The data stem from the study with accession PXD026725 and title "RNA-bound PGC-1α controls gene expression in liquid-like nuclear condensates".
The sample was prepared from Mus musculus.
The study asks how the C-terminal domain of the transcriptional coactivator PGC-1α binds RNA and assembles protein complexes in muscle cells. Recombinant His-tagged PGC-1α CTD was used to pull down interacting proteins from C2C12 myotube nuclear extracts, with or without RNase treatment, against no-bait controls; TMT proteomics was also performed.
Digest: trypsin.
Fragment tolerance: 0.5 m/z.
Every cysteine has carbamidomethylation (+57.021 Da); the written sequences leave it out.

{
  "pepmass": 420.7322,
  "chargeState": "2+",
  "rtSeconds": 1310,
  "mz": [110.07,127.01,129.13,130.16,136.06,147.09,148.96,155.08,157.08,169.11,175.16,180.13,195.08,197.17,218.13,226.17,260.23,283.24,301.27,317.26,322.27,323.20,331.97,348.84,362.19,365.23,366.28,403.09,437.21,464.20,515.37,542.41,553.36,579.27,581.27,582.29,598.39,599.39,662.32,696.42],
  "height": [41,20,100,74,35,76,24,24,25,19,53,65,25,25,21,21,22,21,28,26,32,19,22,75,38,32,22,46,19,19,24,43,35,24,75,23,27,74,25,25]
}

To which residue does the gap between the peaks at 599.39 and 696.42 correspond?
That is a gap of 97.03, so it matches proline (P) (residue mass 97.05).

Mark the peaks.
147.09 (y1), 260.23 (y2), 317.26 (y3), 542.41 (y5), 599.39 (y6), 696.42 (y7), 348.84 (y7++), 581.27 (b7), 129.13 (y1-H2O), 127.01 (b2-H2O), 582.29 (b7 isotope)

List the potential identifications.
* GSPGPQGIK - confident, 99%